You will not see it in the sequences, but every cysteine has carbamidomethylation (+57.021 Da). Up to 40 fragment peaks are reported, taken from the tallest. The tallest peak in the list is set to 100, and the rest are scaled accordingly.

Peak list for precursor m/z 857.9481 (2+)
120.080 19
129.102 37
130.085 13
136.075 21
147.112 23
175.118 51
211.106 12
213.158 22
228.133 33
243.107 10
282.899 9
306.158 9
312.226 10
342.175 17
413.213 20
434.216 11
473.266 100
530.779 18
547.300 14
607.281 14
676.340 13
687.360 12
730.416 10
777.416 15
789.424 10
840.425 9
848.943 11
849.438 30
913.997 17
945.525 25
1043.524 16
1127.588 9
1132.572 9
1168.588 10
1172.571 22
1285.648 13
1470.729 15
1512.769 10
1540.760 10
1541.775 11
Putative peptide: VQNALEDLREIQMR
Assignment confidence: secure
Could also be: nothing close
Mods: none
Chemical formula: C71H123N23O24S
Monoisotopic mass: 1713.8832 Da
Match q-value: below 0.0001
Observed mass: 1713.882 Da
Order not shown by the fragments: V1-Q2, L5-E6, L8-R9
Fragment matches: 175.118 (y1); 306.158 (y2); 434.216 (y3); 547.300 (y4); 676.340 (y5); 945.525 (y7); 473.266 (y7²⁺); 530.779 (y8²⁺); 687.360 (y11²⁺); 228.133 (b2); 342.175 (b3); 413.213 (b4); 1168.588 (b10); 1540.760 (b13); 1043.524 (y8-NH3); 1172.571 (y9-NH3); 1285.648 (y10-NH3); 1470.729 (y12-NH3); 211.106 (b2-NH3); 1512.769 (a13); 848.943 (precursor-H2O²⁺); 849.438 (precursor-NH3²⁺); 243.107 (int. QN); 1541.775 (b13+i)

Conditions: The material is from Sparus aurata. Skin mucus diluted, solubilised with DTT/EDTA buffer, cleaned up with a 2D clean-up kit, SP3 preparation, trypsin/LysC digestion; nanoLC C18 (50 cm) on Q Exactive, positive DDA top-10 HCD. Sample details: material: skin mucus; treatment: hypoxia. The protease here was trypsin. Acquired on Q Exactive.